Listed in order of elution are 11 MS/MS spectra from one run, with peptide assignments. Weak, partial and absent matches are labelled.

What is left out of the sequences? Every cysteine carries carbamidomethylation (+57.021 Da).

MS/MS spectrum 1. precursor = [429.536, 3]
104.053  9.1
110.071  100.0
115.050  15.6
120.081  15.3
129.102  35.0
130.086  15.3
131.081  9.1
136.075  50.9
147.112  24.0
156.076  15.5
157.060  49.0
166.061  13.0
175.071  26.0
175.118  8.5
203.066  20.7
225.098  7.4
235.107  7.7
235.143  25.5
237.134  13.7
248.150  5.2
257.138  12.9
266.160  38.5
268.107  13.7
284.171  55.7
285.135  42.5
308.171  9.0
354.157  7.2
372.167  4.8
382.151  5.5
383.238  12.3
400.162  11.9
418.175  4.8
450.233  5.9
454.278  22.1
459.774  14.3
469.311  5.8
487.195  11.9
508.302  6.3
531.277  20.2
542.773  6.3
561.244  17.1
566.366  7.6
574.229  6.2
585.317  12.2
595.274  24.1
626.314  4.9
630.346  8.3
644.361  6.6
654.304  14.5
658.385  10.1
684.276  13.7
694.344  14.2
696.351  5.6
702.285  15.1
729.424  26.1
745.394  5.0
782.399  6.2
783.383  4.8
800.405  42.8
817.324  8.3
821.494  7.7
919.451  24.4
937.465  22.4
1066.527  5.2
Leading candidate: SDFHSQMAVHK
Posterior probability: 0.99
Other candidates: none found
Calculated monoisotopic mass: 1285.5874 Da | Order not shown by the fragments: S1-D2
Peak identities: 147.112 = y1, 284.171 = y2, 383.238 = y3, 454.278 = y4, 585.317 = y5, 800.405 = y7, 937.465 = y8, 542.773 = y9++, 203.066 = b2, 487.195 = b4, 574.229 = b5, 702.285 = b6, 129.102 = y1-H2O, 130.086 = y1-NH3, 266.160 = y2-H2O, 696.351 = y6-NH3, 782.399 = y7-H2O, 783.383 = y7-NH3, 919.451 = y8-H2O, 1066.527 = y9-H2O, 684.276 = b6-H2O, 175.071 = a2, 225.098 = HS internal, 237.134 = VH internal, 257.138 = FH-CO internal, 285.135 = FH internal, 308.171 = AVH internal, 354.157 = FHS-H2O internal, 372.167 = FHS internal, 400.162 = DFH internal, 418.175 = SQMA internal, 104.053 = imm(M), 110.071 = imm(H), 120.081 = imm(F)

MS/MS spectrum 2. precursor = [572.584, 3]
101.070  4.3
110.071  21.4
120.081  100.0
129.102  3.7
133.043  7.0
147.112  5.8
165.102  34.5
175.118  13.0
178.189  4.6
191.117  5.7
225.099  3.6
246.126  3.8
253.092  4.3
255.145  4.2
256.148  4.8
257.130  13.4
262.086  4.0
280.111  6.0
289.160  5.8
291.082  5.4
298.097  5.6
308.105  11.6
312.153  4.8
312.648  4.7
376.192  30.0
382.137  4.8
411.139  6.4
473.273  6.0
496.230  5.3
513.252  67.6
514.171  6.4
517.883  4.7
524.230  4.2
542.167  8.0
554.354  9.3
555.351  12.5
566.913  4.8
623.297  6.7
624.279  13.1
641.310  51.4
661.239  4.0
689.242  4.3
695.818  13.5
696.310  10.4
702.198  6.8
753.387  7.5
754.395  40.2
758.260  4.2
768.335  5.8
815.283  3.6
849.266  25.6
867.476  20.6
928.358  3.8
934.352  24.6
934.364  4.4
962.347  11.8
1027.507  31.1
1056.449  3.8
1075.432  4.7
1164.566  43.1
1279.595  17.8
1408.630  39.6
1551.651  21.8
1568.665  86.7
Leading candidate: FCEDHCILQHSNR
Posterior probability: 0.99
Other candidates: none found
Calculated monoisotopic mass: 1714.7304 Da | Order not shown by the fragments: none
Peak identities: 175.118 = y1, 289.160 = y2, 376.192 = y3, 513.252 = y4, 257.130 = y4++, 641.310 = y5, 754.395 = y6, 867.476 = y7, 1027.507 = y8, 1164.566 = y9, 1279.595 = y10, 1408.630 = y11, 1568.665 = y12, 308.105 = b2, 849.266 = b6, 962.347 = b7, 1075.432 = b8, 496.230 = y4-NH3, 623.297 = y5-H2O, 624.279 = y5-NH3, 312.153 = y5-H2O++, 312.648 = y5-NH3++, 695.818 = y11-H2O++, 696.310 = y11-NH3++, 1551.651 = y12-NH3, 280.111 = a2, 934.352 = a7, 566.913 = p-NH3+++, 225.099 = HS internal, 253.092 = DH internal, 298.097 = HC internal, 382.137 = EDH internal, 542.167 = CEDH internal, 101.070 = imm(Q), 110.071 = imm(H), 120.081 = imm(F), 133.043 = imm(C(cam))

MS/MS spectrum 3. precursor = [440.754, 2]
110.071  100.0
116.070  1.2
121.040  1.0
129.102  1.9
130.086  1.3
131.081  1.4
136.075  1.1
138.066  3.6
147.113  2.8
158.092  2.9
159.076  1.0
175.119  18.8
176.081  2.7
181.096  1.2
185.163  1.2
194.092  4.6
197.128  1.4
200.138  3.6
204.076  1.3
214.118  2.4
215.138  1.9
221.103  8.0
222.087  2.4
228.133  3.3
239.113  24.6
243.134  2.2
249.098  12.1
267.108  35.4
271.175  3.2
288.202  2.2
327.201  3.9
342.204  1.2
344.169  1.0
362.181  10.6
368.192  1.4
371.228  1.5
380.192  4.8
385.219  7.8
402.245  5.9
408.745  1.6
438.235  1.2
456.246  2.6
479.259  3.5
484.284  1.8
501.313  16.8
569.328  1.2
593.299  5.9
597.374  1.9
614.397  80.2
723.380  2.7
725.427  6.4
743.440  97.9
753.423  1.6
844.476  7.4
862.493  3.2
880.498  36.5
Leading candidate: HELVNIR
Posterior probability: 0.99
Other candidates: none found
Calculated monoisotopic mass: 879.4926 Da | Order not shown by the fragments: none
Peak identities: 175.119 = y1, 288.202 = y2, 402.245 = y3, 501.313 = y4, 614.397 = y5, 743.440 = y6, 267.108 = b2, 380.192 = b3, 479.259 = b4, 593.299 = b5, 158.092 = y1-NH3, 271.175 = y2-NH3, 385.219 = y3-NH3, 484.284 = y4-NH3, 597.374 = y5-NH3, 725.427 = y6-H2O, 249.098 = b2-H2O, 362.181 = b3-H2O, 239.113 = a2, 880.498 = p, 200.138 = NI-CO internal, 214.118 = VN internal, 215.138 = EL-CO internal, 228.133 = NI internal, 243.134 = EL internal, 327.201 = LVN internal, 342.204 = ELV internal, 456.246 = ELVN internal, 110.071 = imm(H)

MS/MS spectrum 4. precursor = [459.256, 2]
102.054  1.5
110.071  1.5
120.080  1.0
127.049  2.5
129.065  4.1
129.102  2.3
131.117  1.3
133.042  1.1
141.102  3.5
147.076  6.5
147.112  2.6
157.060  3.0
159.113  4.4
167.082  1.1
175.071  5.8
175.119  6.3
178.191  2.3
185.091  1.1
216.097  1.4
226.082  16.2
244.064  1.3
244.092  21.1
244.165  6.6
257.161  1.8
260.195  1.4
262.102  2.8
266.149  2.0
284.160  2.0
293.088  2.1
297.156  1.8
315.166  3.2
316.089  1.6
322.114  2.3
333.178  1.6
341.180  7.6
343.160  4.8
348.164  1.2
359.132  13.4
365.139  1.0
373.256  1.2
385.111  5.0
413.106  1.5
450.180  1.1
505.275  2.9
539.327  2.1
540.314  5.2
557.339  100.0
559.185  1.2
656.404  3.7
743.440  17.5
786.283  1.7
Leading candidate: SSSVPSVVR
Posterior probability: 0.99
Other candidates: none found
Calculated monoisotopic mass: 916.4978 Da | Order not shown by the fragments: P5-S6
Peak identities: 175.119 = y1, 373.256 = y3, 557.339 = y5, 656.404 = y6, 743.440 = y7, 175.071 = b2, 262.102 = b3, 257.161 = y2-NH3, 539.327 = y5-H2O, 540.314 = y5-NH3, 157.060 = b2-H2O, 244.092 = b3-H2O, 343.160 = b4-H2O, 147.076 = a2, 167.082 = PS-H2O internal, 185.091 = PS internal, 266.149 = SVP-H2O internal, 284.160 = SVP internal

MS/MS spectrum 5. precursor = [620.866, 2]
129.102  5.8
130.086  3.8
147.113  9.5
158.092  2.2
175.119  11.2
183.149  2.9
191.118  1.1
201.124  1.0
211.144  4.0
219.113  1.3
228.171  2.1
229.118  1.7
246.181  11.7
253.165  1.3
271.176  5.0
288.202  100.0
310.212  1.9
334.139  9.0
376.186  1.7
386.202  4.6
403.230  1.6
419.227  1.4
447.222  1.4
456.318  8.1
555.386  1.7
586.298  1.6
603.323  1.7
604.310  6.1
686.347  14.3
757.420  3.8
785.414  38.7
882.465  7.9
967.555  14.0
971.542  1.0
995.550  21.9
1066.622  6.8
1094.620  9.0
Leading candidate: LRAESEVPIVK
Posterior probability: 0.99
Other candidates: none found
Calculated monoisotopic mass: 1239.7187 Da | Order not shown by the fragments: L1-R2, A3-E6
Peak identities: 147.113 = y1, 246.181 = y2, 456.318 = y4, 555.386 = y5, 971.542 = y9, 686.347 = b6, 785.414 = b7, 882.465 = b8, 995.550 = b9, 1094.620 = b10, 129.102 = y1-H2O, 130.086 = y1-NH3, 228.171 = y2-H2O, 253.165 = b2-NH3, 757.420 = a7, 967.555 = a9, 1066.622 = a10, 310.212 = VPI internal

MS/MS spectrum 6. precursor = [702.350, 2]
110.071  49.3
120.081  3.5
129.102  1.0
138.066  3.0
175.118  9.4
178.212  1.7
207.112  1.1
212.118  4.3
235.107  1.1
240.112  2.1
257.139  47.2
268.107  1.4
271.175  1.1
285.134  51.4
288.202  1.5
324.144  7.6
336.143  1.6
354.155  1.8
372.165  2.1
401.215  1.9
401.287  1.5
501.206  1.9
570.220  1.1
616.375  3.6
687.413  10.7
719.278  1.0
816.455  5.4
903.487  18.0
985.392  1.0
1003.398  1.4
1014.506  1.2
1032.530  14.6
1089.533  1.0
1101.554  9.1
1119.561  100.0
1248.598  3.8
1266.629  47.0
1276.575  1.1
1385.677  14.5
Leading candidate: HFSESEASQILR
Posterior probability: 0.99
Other candidates: none found
Calculated monoisotopic mass: 1402.6841 Da | Order not shown by the fragments: S8-Q9
Peak identities: 175.118 = y1, 288.202 = y2, 401.287 = y3, 616.375 = y5, 687.413 = y6, 816.455 = y7, 903.487 = y8, 1032.530 = y9, 1119.561 = y10, 1266.629 = y11, 285.134 = b2, 372.165 = b3, 501.206 = b4, 271.175 = y2-NH3, 1101.554 = y10-H2O, 354.155 = b3-H2O, 985.392 = b9-H2O, 257.139 = a2, 207.112 = FS-CO internal, 235.107 = FS internal, 110.071 = imm(H), 120.081 = imm(F)

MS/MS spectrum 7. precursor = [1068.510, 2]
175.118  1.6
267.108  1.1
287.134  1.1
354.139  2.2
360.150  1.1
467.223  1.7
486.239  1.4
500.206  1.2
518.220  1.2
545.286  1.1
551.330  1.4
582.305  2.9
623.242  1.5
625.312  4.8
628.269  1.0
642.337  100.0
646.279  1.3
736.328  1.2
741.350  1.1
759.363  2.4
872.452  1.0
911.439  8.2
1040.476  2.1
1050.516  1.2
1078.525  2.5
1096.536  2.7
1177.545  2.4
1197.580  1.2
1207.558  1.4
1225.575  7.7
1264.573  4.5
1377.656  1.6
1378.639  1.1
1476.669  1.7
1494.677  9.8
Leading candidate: SSGQSAQLLSHEPGDPPCLR
Posterior probability: 0.99
Other candidates: none found
Calculated monoisotopic mass: 2135.0066 Da | Order not shown by the fragments: S1-Q4, S5-A6, P13-D15, P17-L19
Peak identities: 175.118 = y1, 545.286 = y4, 642.337 = y5, 911.439 = y8, 1040.476 = y9, 1177.545 = y10, 1264.573 = y11, 1377.656 = y12, 360.150 = b4, 518.220 = b6, 646.279 = b7, 759.363 = b8, 872.452 = b9, 1096.536 = b11, 1225.575 = b12, 1494.677 = b15, 625.312 = y5-NH3, 500.206 = b6-H2O, 628.269 = b7-H2O, 741.350 = b8-H2O, 1078.525 = b11-H2O, 1207.558 = b12-H2O, 1476.669 = b15-H2O, 1197.580 = a12, 267.108 = HE internal, 287.134 = QSA internal, 354.139 = SHE internal, 467.223 = LSHE internal

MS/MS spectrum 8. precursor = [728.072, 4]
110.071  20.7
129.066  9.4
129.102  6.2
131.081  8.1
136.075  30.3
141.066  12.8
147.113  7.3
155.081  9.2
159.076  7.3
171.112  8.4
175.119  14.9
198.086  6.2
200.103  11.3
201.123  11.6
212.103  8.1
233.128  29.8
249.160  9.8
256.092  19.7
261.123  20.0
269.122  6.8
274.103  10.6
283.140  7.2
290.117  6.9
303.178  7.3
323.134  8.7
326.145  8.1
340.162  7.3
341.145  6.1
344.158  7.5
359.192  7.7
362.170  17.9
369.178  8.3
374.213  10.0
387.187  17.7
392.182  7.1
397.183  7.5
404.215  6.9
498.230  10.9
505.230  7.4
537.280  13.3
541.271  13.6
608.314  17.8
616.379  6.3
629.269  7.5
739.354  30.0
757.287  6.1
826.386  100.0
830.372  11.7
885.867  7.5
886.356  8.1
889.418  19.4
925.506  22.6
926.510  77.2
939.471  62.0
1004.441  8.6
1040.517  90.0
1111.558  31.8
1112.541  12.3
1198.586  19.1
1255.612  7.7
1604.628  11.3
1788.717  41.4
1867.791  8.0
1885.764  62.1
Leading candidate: GTDIYLPYTPPSSESCHDGYQHQEK
Posterior probability: 0.90
Other candidates: none found
Calculated monoisotopic mass: 2908.2610 Da | Order not shown by the fragments: G1-T2, Y5-T9, P11-S12, S13-H17, G19-Q21, Q23-E24
Peak identities: 147.113 = y1, 404.215 = y3, 541.271 = y4, 889.418 = y7, 1004.441 = y8, 1604.628 = y13, 1788.717 = y15, 1885.764 = y16, 629.269 = y16+++, 159.076 = b2, 274.103 = b3, 387.187 = b4, 129.102 = y1-H2O, 885.867 = y15-H2O++, 886.356 = y15-NH3++, 141.066 = b2-H2O, 256.092 = b3-H2O, 369.178 = b4-H2O, 131.081 = a2, 359.192 = a4, 344.158 = PYT-H2O internal, 362.170 = PYT internal, 392.182 = DIY internal, 110.071 = imm(H), 136.075 = imm(Y)

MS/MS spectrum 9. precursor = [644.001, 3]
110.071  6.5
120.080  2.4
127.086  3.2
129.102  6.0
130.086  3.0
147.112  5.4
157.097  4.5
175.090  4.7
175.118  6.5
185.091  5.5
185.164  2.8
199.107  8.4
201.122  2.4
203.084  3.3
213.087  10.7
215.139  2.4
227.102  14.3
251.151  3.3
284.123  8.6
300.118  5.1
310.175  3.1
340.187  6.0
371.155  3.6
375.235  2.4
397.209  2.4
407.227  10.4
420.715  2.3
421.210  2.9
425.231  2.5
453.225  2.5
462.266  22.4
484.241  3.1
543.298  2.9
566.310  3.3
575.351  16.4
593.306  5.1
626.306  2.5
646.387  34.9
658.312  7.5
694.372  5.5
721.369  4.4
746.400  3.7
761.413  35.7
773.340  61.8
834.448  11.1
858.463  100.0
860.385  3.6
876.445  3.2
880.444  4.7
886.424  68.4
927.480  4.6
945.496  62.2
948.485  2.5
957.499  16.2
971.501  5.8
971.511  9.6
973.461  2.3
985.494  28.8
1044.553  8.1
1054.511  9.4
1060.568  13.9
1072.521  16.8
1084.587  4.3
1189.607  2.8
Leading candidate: GSLREDDLVSPDALSTVR
Posterior probability: 0.99
Other candidates: none found
Calculated monoisotopic mass: 1928.9803 Da | Order not shown by the fragments: G1-D6, T16-V17
Peak identities: 175.118 = y1, 375.235 = y3, 462.266 = y4, 575.351 = y5, 646.387 = y6, 761.413 = y7, 858.463 = y8, 945.496 = y9, 1044.553 = y10, 658.312 = b6, 773.340 = b7, 886.424 = b8, 985.494 = b9, 1072.521 = b10, 927.480 = y9-H2O, 484.241 = b9-H2O++, 1054.511 = b10-H2O, 957.499 = a9, 157.097 = SP-CO internal, 185.091 = SP internal, 201.122 = SL internal, 213.087 = PD internal, 284.123 = PDA internal, 300.118 = SPD internal, 371.155 = SPDA internal, 397.209 = PDAL internal

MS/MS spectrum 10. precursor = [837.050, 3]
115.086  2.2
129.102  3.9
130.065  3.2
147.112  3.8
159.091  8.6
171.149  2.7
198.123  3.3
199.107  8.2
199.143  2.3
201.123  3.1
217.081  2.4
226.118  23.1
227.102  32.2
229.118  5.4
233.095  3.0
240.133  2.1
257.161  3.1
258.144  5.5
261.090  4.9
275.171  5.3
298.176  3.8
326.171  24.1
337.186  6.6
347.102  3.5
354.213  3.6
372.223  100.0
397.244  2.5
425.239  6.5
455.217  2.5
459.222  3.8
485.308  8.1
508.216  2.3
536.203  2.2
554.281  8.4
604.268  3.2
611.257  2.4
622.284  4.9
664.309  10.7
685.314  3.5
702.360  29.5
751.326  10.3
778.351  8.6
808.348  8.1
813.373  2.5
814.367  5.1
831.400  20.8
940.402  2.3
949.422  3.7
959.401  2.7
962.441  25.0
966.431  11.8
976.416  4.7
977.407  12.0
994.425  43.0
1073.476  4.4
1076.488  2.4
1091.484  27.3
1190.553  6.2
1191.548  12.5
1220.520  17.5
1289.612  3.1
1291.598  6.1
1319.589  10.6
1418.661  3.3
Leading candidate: DTNKYEGWPEVVEMEGCIPQK
Posterior probability: 0.99
Other candidates: none found
Calculated monoisotopic mass: 2508.1301 Da | Order not shown by the fragments: D1-T2, N3-K4, G16-C17
Peak identities: 147.112 = y1, 275.171 = y2, 372.223 = y3, 485.308 = y4, 702.360 = y6, 831.400 = y7, 962.441 = y8, 1190.553 = y10, 1289.612 = y11, 217.081 = b2, 459.222 = b4, 622.284 = b5, 751.326 = b6, 808.348 = b7, 994.425 = b8, 1091.484 = b9, 1220.520 = b10, 1319.589 = b11, 1418.661 = b12, 129.102 = y1-H2O, 257.161 = y2-H2O, 258.144 = y2-NH3, 354.213 = y3-H2O, 814.367 = y7-NH3, 604.268 = b5-H2O, 976.416 = b8-H2O, 977.407 = b8-NH3, 1073.476 = b9-H2O, 966.431 = a8, 1291.598 = a11, 171.149 = VV-CO internal, 198.123 = PQ-CO internal, 199.107 = PE-CO internal, 199.143 = VV internal, 201.123 = EV-CO internal, 226.118 = PQ internal, 227.102 = PE internal, 229.118 = EV internal, 233.095 = EM-CO internal, 261.090 = EM internal, 326.171 = PEV internal, 347.102 = EGC internal, 425.239 = PEVV internal, 554.281 = PEVVE internal, 159.091 = imm(W)

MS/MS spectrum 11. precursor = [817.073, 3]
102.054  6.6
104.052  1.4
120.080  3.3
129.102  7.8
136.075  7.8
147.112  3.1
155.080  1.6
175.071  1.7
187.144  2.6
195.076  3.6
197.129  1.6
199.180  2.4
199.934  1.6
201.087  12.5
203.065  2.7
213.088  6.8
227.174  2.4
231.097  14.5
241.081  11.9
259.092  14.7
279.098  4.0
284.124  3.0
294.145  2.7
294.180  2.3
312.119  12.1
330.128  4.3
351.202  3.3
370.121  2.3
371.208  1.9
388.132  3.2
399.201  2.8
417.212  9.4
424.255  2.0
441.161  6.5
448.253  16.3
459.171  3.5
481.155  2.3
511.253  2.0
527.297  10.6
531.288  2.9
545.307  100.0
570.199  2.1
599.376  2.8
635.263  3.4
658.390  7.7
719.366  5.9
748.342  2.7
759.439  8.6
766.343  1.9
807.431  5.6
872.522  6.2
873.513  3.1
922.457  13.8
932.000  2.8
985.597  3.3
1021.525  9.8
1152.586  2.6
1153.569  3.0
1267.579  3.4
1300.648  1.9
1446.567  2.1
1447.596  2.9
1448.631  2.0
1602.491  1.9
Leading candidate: EEAEEEIDFEKDLLTIPPGFK
Posterior probability: 0.50
Other candidates: EEAEEEIDFEKDLLTLPPGFK (0.50)
Peak identities for the first candidate: 147.112 = y1, 294.180 = y2, 351.202 = y3, 448.253 = y4, 545.307 = y5, 658.390 = y6, 759.439 = y7, 872.522 = y8, 985.597 = y9, 259.092 = b2, 330.128 = b3, 459.171 = b4, 129.102 = y1-H2O, 241.081 = b2-H2O, 312.119 = b3-H2O, 441.161 = b4-H2O, 570.199 = b5-H2O, 102.054 = a1, 231.097 = a2, 155.080 = PG internal, 199.180 = LL-CO internal, 201.087 = EA internal, 227.174 = LL internal, 370.121 = EEE-H2O internal, 388.132 = EEE internal, 399.201 = PPGF internal, 120.080 = imm(F)

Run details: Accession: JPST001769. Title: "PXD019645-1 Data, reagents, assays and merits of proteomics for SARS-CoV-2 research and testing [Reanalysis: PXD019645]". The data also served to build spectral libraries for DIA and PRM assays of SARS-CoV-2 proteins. Cell line proteomes, likely fractionated for deep coverage and in part stable isotope labelled; LC-MS/MS on Orbitrap Fusion Lumos; reprocessed with MaxQuant. The peptides result from digestion with trypsin. The instrument in this experiment was Orbitrap Fusion Lumos.